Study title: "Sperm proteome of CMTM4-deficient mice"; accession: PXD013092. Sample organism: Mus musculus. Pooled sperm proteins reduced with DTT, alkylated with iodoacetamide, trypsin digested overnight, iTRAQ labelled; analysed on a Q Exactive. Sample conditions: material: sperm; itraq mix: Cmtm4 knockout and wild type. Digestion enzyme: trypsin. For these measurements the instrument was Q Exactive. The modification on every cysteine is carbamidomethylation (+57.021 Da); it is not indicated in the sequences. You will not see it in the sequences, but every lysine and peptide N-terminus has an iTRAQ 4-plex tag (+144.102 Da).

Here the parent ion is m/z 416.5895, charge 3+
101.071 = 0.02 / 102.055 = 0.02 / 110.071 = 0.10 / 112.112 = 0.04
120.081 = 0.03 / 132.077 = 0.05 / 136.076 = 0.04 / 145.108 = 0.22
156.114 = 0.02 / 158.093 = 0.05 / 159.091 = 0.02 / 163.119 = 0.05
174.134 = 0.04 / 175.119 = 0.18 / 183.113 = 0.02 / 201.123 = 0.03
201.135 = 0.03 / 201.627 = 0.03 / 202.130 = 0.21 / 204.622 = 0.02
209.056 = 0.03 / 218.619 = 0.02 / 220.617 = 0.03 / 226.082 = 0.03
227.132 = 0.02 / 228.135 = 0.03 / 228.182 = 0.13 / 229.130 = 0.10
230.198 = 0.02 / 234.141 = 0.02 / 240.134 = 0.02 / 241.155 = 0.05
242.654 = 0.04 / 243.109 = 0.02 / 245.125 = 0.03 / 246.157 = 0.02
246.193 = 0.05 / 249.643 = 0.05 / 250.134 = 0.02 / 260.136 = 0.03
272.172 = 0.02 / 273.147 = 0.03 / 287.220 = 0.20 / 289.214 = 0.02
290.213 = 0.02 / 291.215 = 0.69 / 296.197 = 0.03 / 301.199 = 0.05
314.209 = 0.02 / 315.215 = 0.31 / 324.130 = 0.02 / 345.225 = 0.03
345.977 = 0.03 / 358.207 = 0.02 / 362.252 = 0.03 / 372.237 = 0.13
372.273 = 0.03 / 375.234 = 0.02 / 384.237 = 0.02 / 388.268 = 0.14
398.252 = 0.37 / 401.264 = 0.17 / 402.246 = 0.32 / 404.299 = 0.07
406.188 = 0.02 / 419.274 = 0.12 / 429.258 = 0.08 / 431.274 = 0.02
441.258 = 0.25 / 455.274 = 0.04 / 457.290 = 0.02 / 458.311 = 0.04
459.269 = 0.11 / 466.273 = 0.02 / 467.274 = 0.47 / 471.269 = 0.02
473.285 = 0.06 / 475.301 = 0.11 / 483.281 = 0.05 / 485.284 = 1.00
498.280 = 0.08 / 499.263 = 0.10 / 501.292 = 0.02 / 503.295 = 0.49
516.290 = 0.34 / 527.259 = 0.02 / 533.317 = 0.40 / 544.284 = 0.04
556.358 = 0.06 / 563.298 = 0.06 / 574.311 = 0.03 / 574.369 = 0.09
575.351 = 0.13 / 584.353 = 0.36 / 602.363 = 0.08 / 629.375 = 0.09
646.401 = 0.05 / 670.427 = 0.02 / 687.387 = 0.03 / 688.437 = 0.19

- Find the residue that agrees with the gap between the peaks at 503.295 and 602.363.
  The observed gap, 99.068, agrees with the residue mass of valine (V), 99.068.

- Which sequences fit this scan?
  GLTSVINQK (0.99)

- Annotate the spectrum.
  291.215 (y1); 419.274 (y2); 533.317 (y3); 646.401 (y4); 467.274 (y7(2+)); 202.130 (b1); 315.215 (b2); 503.295 (b4); 602.363 (b5); 401.264 (y2-18); 402.246 (y2-17); 201.627 (y2-17(2+)); 516.290 (y3-17); 629.375 (y4-17); 398.252 (b3-18); 485.284 (b4-18); 584.353 (b5-18); 174.134 (a1); 287.220 (a2); 388.268 (a3); 475.301 (a4); 574.369 (a5); 228.135 (int(IN)); 243.109 (int(NQ)); 101.071 (imm. Q); 145.108 (whole tag)